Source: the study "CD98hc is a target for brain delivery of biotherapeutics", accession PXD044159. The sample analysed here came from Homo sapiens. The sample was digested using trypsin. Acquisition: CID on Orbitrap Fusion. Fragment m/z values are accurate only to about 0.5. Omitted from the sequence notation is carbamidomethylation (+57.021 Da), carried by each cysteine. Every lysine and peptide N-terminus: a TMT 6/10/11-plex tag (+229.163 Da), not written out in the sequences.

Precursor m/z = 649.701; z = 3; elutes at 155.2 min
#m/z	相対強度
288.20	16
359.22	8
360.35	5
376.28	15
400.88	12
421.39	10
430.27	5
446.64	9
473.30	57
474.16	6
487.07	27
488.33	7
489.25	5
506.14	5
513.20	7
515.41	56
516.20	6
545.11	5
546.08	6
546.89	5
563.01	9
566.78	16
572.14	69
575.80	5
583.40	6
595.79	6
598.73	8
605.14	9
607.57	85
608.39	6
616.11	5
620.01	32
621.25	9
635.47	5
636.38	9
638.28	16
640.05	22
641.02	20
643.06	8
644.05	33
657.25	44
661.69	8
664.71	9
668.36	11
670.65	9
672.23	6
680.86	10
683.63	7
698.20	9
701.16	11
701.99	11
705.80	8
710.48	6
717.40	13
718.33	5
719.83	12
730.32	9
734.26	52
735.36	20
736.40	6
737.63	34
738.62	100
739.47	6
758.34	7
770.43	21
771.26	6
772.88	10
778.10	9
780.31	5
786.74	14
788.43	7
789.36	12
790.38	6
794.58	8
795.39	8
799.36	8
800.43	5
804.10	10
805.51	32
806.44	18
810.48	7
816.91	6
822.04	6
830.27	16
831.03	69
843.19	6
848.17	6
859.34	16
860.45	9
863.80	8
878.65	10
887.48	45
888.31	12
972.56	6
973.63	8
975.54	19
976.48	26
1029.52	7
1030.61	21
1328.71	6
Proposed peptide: LVDGSSALGLANFNAIR
Confidence in the match: 0.99
Elemental formula: C83[13C]4H144N23[15N]O26
Theoretical neutral mass: 1946.0788 Da
Share of listed intensity explained: 48%
Backbone bonds with an ion: 11 of 16
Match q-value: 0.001
Specificity: one end was not made by the enzyme
Stretches of unproven order: L1-S5, S6-A7
Annotation: [(288.20, "y2"), (359.22, "y3"), (473.30, "y4"), (474.16, "y4 M+1"), (487.07, "b8 2+"), (488.33, "y9 2+"), (515.41, "b9 2+"), (563.01, "b10-H2O 2+"), (572.14, "b10 2+"), (607.57, "b11 2+"), (620.01, "y5"), (644.05, "precursor-H2O 3+"), (664.71, "b12 2+"), (701.16, "b5"), (717.40, "y6-NH3"), (718.33, "y6-NH3 M+1"), (734.26, "y6"), (735.36, "y6 M+1"), (737.63, "b13 2+"), (770.43, "b6-H2O"), (771.26, "b6-H2O M+1"), (805.51, "y7"), (806.44, "y7 M+1"), (830.27, "b15 2+"), (859.34, "b7"), (860.45, "b7 M+1"), (887.48, "b16 2+"), (972.56, "b8"), (975.54, "y9"), (1029.52, "b9")]